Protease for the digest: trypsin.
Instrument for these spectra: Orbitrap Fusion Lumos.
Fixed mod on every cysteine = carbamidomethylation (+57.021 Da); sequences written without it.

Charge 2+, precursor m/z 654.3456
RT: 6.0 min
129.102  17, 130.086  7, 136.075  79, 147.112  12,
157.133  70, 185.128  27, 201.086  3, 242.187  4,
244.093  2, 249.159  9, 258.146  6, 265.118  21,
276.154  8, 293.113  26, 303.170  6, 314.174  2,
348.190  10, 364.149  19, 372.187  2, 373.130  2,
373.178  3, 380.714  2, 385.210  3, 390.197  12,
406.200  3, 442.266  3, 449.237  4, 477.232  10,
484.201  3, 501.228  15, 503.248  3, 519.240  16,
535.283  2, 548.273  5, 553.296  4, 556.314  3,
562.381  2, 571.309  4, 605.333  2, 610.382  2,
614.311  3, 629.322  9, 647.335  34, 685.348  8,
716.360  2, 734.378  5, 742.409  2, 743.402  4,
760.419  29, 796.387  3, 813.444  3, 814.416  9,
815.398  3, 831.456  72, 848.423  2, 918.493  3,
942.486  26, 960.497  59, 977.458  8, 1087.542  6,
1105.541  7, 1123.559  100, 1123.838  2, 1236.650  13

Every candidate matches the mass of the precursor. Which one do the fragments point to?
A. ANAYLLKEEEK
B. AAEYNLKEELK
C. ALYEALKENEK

C, ALYEALKENEK. The b and y ions that match come to 3 for A, 2 for B and 16 for C.

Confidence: 99%
Peak identities: 147.112 is y1, 276.154 is y2, 390.197 is y3, 519.240 is y4, 647.335 is y5, 760.419 is y6, 380.714 is y6(2+), 831.456 is y7, 960.497 is y8, 1123.559 is y9, 1236.650 is y10, 185.128 is b2, 348.190 is b3, 477.232 is b4, 548.273 is b5, 918.493 is b8, 129.102 is y1-H2O, 130.086 is y1-NH3, 258.146 is y2-H2O, 372.187 is y3-H2O, 501.228 is y4-H2O, 629.322 is y5-H2O, 742.409 is y6-H2O, 813.444 is y7-H2O, 942.486 is y8-H2O, 1105.541 is y9-H2O, 157.133 is a2, 449.237 is a4, 201.086 is int. EA, 242.187 is int. LK, 244.093 is int. EN, 265.118 is int. YE-CO, 293.113 is int. YE, 364.149 is int. YEA, 442.266 is int. EALK, 136.075 is imm(Y)